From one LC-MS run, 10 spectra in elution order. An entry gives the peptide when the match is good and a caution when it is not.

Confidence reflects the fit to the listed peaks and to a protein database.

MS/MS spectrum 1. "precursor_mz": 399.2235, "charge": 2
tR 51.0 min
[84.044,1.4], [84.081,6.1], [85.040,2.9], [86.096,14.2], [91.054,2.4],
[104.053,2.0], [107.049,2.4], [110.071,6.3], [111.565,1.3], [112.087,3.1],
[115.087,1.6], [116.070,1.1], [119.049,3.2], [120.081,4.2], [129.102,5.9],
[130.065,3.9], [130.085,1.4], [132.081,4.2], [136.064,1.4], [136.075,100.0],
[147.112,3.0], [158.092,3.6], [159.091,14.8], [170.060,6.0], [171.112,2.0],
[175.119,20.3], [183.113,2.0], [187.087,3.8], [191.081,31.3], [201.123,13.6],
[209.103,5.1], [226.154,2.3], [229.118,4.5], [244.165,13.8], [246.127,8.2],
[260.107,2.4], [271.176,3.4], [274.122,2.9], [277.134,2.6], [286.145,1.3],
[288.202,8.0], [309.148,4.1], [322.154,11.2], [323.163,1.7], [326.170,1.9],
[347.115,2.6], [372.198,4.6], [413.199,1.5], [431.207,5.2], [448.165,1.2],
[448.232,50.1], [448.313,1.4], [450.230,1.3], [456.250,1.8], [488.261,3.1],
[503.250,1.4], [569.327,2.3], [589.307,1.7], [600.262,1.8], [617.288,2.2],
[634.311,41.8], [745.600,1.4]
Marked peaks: y1 +K (147.112); y2 +P (244.165); y4 +PD (456.250); y5 +L (569.327); b2 +DI (229.118); y1-H2O (129.102); y1-NH3 (130.085); y2-H2O (226.154); a2 (201.123); Imm-K-NH3 (84.081); Imm-L/I (86.096)
Suggested sequence: DILPDPK
Estimated confidence: 90%
Elemental formula: C36H60N8O12
Matched intensity: 15%
Taxon: Cupriavidus metallidurans
Observed mass: 796.432 Da

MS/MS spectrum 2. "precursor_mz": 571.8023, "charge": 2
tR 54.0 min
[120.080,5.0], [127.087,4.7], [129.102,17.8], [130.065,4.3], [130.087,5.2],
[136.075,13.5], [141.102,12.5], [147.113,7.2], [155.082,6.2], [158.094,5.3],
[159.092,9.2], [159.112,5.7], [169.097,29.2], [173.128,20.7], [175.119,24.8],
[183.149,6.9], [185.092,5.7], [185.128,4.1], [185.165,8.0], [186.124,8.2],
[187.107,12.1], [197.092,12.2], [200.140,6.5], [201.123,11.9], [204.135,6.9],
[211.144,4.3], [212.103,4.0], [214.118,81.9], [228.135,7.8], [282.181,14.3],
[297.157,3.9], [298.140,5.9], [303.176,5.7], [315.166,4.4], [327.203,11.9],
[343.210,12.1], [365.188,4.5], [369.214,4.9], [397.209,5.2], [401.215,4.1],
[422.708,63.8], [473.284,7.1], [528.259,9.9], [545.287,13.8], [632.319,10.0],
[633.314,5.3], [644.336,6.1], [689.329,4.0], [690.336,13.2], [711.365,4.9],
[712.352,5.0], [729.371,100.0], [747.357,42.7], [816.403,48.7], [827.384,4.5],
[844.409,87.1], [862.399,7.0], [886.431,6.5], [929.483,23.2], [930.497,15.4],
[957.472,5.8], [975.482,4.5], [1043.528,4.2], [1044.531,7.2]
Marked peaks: y1 +R (175.119); y4 +PC(+57.02)L (545.287); y5 +S (632.319); y6 +P (729.371); y6^2+ (365.188); y7 +S (816.403); y8 +L (929.483); y9 +N (1043.528); b2 +VN (214.118); b3 +L (327.203); y1-NH3 (158.094); y4-NH3 (528.259); y6-H2O (711.365); b2-NH3 (197.092); b4-NH3 (397.209); a2 (186.124); int. LS-CO (173.128); int. SP (185.092); int. NL-CO (200.140); int. LS (201.123); int. NL (228.135); int. NLS-H2O (297.157); int. NLS (315.166)
Suggested sequence: VNLSPSPC(+57.02)LR
Estimated confidence: 99%
Elemental formula: C48H83N15O15S
Matched intensity: 46%
Taxon: Cupriavidus metallidurans
Observed mass: 1141.590 Da

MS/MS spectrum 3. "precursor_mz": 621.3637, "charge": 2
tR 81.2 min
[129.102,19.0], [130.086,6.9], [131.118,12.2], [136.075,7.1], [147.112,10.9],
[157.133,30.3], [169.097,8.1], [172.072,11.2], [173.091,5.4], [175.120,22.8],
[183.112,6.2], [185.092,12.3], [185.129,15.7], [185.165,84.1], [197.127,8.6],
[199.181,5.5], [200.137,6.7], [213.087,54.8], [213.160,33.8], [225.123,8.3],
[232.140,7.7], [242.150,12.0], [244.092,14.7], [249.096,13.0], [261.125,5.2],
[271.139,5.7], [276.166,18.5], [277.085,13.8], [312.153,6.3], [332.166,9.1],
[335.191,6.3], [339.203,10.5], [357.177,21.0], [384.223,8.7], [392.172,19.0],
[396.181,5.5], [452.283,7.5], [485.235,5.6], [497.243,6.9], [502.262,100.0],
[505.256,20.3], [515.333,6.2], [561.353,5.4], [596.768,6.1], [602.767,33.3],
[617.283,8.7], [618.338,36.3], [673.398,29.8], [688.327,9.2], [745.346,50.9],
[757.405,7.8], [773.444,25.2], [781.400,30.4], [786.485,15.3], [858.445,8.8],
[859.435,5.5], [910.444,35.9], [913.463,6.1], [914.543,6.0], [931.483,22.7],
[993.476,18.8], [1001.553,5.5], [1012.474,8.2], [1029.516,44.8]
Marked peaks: y1 +R (175.120); y5 (515.333); y7 +SA (673.398); y8 +L (786.485); y9 +Q (914.543); b2 +LV (213.160); a2 (185.165); int. AGL (242.150); int. DQL (357.177)
Suggested sequence: LVDQLSAAGLVR
Estimated confidence: 99%
Elemental formula: C54H96N16O17
Matched intensity: 21%
Taxon: Cupriavidus metallidurans
Observed mass: 1240.713 Da
Looks chimeric with: ALM(+15.99)EYLLC(+57.02)GR, charge 2, m/z 621.30; its peaks: b2 (185.129); y2 (232.140); b3 (332.166); y3 (392.172); y4 (505.256); y5 (618.338); y6 (781.400); y7 (910.444)

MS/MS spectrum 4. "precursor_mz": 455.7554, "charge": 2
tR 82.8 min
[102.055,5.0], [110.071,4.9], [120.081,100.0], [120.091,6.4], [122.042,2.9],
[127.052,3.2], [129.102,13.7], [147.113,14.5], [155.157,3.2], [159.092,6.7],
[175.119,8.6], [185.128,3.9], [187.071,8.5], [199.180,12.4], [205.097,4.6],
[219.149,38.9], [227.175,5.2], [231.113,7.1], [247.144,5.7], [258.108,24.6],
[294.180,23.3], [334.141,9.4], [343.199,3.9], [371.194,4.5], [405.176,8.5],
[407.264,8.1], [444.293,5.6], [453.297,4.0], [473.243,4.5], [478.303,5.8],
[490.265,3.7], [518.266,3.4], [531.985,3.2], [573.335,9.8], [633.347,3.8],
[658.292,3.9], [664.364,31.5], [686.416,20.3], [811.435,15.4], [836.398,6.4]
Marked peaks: y1 +K (147.113); y2 +F (294.180); y3 +L (407.264); y4 +A (478.303); y6 +GE (664.364); y7 +F (811.435); b2 +VF (247.144); y1-H2O (129.102); a2 (219.149); int. AL (185.128); int. GE (187.071); int. FG (205.097); int. GEA (258.108); int. FGE (334.141); int. GEAL (371.194); int. FGEA (405.176); Imm-E (102.055); Imm-F (120.081)
Suggested sequence: VFGEALFK
Estimated confidence: 99%
Elemental formula: C45H67N9O11
Matched intensity: 71%
Taxon: Cupriavidus metallidurans
Observed mass: 909.496 Da

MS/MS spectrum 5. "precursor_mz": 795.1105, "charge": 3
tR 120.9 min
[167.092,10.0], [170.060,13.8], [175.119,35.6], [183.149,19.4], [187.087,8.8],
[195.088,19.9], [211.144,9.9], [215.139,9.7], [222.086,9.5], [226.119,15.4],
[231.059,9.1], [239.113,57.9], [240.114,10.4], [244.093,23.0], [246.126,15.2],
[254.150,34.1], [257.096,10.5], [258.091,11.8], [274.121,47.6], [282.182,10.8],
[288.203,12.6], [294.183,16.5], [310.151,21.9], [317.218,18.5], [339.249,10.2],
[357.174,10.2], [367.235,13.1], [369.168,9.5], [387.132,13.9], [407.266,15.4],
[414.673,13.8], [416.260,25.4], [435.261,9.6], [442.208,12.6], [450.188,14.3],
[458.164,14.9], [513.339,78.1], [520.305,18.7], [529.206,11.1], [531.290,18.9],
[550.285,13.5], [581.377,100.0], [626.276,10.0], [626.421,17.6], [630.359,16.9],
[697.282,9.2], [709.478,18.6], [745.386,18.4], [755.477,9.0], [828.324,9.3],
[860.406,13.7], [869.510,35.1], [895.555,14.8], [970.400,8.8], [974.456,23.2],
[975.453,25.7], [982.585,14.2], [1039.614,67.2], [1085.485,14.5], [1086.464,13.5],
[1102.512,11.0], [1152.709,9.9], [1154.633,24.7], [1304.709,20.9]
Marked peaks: y1 +R (175.119); y2 +I (288.203); y3 +Q (416.260); y12 (1304.709); b2 +IT (215.139); b3-H2O (254.150); b4-H2O (367.235)
Suggested sequence: ITGIPQLLQDPDLQGAGLHQIR
Estimated confidence: 60%
Observed mass: 2382.310 Da
Looks chimeric with: IC(+57.02)PAPC(+57.02)EAAC(+57.02)TLGINELPVGIK, charge 3, m/z 795.07; its peaks: b2 (274.121); y3 (317.218); b4 (442.208); y5 (513.339); y6 (626.421); y8 (869.510); y10 (1039.614)

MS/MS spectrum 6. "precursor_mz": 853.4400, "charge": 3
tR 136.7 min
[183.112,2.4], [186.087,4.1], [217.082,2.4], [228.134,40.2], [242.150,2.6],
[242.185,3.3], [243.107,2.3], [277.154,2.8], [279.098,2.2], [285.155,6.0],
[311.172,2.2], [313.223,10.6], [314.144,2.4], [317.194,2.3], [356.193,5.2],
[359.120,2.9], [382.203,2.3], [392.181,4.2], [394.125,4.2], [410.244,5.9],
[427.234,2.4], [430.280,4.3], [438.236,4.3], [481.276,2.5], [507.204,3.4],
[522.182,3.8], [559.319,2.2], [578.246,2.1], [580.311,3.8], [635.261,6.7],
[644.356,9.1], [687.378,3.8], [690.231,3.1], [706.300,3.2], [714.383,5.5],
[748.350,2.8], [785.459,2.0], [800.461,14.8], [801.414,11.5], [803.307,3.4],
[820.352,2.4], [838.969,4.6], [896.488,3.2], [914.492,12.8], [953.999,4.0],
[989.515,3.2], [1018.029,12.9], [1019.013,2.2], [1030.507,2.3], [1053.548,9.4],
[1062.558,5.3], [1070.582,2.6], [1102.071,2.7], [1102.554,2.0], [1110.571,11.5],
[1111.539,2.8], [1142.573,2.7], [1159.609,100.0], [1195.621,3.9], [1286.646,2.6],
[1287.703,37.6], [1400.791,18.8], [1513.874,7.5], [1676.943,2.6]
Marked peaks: y6 (714.383); y7 +S (801.414); y8 +I (914.492); y10 +GV (1070.582); y12 +TD (1286.646); b2 +TD (217.082); b9 (1030.507); y8-H2O (896.488); y10-NH3 (1053.548)
Suggested sequence: TDLDKLVMNIETDGVISPEEAIR
Estimated confidence: 90%
Elemental formula: C109H184N28O40S
Matched intensity: 11%
Taxon: Cupriavidus metallidurans
Observed mass: 2557.298 Da
Looks chimeric with: VAGLNAGADDYLIKPFDLQELAAR, charge 3, m/z 854.12; its peaks: b3 (228.134); y3 (317.194); y4 (430.280); y5 (559.319); y6 (687.378); y7 (800.461); y9 (1062.558); y10 (1159.609); y11 (1287.703); y12 (1400.791); y13 (1513.874); y14 (1676.943)

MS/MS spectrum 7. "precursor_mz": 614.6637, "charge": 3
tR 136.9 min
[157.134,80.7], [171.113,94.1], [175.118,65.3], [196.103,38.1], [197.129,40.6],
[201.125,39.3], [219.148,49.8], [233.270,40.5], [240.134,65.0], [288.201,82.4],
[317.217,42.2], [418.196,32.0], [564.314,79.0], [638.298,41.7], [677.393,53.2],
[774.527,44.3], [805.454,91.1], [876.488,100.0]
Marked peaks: y1 +R (175.118); y2 +L (288.201); y4 +FE (564.314); y5 +L (677.393); y6 +Q (805.454); y7 +A (876.488); b2 +VA (171.113); b3-H2O (240.134)
Suggested sequence: VASAPDGGPTLAQLFELR
Estimated confidence: 90%
Elemental formula: C82H132N22O26
Matched intensity: 58%
Taxon: Cupriavidus metallidurans
Observed mass: 1840.969 Da

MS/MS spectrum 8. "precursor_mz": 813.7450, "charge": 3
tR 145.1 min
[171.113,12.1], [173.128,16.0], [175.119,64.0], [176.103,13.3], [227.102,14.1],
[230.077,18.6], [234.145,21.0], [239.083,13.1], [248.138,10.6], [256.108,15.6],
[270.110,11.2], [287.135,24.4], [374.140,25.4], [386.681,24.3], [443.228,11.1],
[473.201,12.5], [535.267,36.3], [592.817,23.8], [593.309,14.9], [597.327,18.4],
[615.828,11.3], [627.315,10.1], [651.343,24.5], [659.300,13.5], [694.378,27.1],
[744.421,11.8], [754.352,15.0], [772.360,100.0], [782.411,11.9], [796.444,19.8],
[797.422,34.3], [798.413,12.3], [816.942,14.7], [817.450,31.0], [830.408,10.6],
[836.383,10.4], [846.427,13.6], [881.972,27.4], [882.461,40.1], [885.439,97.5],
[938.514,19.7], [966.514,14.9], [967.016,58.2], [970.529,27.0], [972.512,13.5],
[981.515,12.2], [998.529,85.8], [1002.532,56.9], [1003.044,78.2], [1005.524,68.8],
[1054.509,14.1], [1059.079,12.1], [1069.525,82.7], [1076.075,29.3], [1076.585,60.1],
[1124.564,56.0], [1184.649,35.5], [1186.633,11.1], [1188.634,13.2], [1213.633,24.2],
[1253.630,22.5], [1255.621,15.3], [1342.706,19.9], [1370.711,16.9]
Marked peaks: y2 +SK (234.145); y5 +SYL (597.327); y9 (1069.525); y9^2+ (535.267); y11 +SV (1255.621); b7 (772.360); b7^2+ (386.681); b8 +L (885.439); b8^2+ (443.228); b9 +I (998.529); b12 +WSV (1370.711); y9-CH4SO (1005.524); b7-H2O (754.352); b11-H2O (1253.630); b11-H2O^2+ (627.315); a9 (970.529); a12 (1342.706); int. PEM(+15.99) (374.140)
Suggested sequence: QRGDLSDLIWSVPEM(+15.99)VSYLSK
Estimated confidence: 90%
Elemental formula: C108H171N27O35S
Matched intensity: 39%
Taxon: Cupriavidus metallidurans
Observed mass: 2438.213 Da

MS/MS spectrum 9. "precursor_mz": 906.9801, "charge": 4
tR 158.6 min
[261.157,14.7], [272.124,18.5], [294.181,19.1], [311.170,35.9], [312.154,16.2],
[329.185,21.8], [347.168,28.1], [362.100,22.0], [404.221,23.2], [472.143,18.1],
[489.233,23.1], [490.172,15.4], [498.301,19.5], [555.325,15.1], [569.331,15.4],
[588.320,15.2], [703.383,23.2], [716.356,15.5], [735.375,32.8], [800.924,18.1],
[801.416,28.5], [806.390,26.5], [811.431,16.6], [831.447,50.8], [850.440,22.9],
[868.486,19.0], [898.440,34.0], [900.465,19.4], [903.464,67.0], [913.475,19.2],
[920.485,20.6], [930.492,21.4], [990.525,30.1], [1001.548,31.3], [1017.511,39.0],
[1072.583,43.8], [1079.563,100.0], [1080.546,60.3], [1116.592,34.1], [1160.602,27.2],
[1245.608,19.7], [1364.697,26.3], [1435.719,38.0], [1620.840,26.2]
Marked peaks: y2 +NK (261.157); y5 +AQQ (588.320); y6 +F (735.375); y8 +PA (903.464); y9 +N (1017.511); y10 +V (1116.592); y11 +E (1245.608); b4 (489.233); b10 (1160.602); b14^2+ (800.924); b15^2+ +V (850.440); b17-H2O^2+ (920.485); int. VPN (311.170)
Suggested sequence: LPYDPIKDFAPITEVASVPNVLEVNPAFAQQNK
Estimated confidence: 90%
Elemental formula: C167H258N40O50
Matched intensity: 30%
Taxon: Cupriavidus metallidurans
Observed mass: 3623.891 Da

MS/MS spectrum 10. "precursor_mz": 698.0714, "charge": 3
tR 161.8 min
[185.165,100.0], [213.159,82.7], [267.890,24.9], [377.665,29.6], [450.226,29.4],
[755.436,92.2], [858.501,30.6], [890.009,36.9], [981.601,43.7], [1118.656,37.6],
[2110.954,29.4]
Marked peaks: y6 (755.436); y8 +LL (981.601); y9 +H (1118.656); y15^2+ (890.009); b2 +LV (213.159); a2 (185.165)
Suggested sequence: LVTPVM(+15.99)FGLHLLPQILER
Estimated confidence: 90%
Elemental formula: C98H162N24O24S
Matched intensity: 73%
Taxon: Cupriavidus metallidurans
Observed mass: 2091.192 Da

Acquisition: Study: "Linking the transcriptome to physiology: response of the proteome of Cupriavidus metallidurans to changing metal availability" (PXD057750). Sample species: Cupriavidus metallidurans CH34. The sample: medium: Tris-buffered mineral salt medium with sodium gluconate. Digest: trypsin. The instrument was Orbitrap Exploris 480, and the fragmentation method was HCD.